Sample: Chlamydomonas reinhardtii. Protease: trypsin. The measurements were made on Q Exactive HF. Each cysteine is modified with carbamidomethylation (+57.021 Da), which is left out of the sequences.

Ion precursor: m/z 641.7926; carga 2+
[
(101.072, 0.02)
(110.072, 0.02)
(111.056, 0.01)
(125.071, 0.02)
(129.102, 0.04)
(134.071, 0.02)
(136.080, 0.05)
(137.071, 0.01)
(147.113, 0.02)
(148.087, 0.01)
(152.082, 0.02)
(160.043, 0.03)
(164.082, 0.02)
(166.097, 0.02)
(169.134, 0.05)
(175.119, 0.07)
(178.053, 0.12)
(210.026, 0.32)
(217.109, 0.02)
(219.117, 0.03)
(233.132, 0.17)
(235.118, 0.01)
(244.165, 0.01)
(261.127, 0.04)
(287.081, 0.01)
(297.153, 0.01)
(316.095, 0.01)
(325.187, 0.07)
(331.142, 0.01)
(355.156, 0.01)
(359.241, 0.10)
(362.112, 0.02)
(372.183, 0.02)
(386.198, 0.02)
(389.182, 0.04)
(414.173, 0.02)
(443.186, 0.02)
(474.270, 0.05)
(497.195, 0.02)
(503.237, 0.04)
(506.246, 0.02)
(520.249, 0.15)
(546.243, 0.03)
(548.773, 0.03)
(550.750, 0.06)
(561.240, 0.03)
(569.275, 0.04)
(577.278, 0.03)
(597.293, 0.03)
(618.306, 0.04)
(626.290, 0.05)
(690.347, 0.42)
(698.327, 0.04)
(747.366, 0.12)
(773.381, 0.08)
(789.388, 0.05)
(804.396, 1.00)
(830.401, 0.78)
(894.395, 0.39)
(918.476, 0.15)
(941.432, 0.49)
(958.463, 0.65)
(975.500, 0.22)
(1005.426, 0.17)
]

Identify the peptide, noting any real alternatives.
- M[Oxidation]LQGM[Oxidation]SEDLAR (99%)

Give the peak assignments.
830.401: y8-CH4SO+, 958.463: y9-CH4SO+, 690.347: y6+, 894.395: y8+, 1005.426: y9-NH3+, 233.132: a2+, 359.241: y3+, 773.381: y7-CH4SO+, 175.119: y1+, 325.187: b3-CH4SO+, 474.270: y4+, 261.127: b2+, 389.182: b3+, 101.072: Q immonium

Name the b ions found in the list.
b2 and b3.

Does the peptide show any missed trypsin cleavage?
None were missed.